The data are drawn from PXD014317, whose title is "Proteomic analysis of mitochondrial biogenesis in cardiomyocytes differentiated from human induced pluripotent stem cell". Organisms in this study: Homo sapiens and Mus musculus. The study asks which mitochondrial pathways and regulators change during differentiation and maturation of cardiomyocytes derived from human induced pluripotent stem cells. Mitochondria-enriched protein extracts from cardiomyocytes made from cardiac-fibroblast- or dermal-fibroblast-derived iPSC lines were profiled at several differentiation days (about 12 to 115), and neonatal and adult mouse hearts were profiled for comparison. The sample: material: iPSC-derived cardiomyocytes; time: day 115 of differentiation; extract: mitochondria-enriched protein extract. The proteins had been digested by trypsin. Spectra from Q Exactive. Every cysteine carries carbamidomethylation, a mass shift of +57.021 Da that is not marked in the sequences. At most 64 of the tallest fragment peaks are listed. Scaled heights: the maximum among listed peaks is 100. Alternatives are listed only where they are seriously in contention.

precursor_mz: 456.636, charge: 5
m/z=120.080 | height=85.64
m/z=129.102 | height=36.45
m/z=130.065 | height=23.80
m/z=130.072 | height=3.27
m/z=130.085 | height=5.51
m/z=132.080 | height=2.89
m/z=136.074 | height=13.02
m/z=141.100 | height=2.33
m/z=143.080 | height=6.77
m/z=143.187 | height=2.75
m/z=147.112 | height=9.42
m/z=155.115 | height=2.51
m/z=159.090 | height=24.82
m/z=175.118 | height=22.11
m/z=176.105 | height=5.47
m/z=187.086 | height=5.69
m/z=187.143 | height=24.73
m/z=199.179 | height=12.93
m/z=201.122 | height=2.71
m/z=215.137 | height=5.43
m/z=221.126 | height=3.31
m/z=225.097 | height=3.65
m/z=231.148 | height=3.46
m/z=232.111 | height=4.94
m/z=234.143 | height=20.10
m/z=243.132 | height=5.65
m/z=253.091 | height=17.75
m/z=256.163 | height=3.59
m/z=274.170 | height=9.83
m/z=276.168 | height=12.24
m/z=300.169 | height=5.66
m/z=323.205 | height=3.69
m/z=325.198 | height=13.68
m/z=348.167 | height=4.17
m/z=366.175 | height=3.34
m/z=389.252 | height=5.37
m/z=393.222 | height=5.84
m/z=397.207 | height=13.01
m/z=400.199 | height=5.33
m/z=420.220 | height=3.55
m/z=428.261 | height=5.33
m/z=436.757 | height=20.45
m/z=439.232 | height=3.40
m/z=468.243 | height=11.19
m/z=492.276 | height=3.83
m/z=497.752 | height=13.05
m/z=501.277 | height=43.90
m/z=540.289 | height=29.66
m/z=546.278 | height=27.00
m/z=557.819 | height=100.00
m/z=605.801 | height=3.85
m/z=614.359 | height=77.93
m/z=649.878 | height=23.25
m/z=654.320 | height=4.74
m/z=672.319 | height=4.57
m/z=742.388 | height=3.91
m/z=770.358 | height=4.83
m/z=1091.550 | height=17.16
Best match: FKLWFTLDHPPKDWAYSK
Certainty: 99%
Not ruled out: none
Modified residues: none; Protein: NADH-cytochrome b5 reductase 1 (CYB5R1, Q9UHQ9); Position in protein: 237-254; Precursor neutral mass: 2278.144 Da; Residues whose order the peaks leave open: F1-K2, W4-L7, D8-H9, P11-D13
Ions assigned: imm. F at 120.080; y1-H2O at 129.102; y1-NH3 at 130.085; imm. Y at 136.074; y1 at 147.112; imm. W at 159.090; y2 at 234.143; b2 at 276.168; int PPK at 323.205; int LDH at 366.175; b3 at 389.252; y3 at 397.207; int KLW at 428.261; y4 at 468.243; y8++ at 497.752; y9++ at 546.278; y10-H2O++ at 605.801; y5 at 654.320; y11++ at 672.319; y9 at 1091.550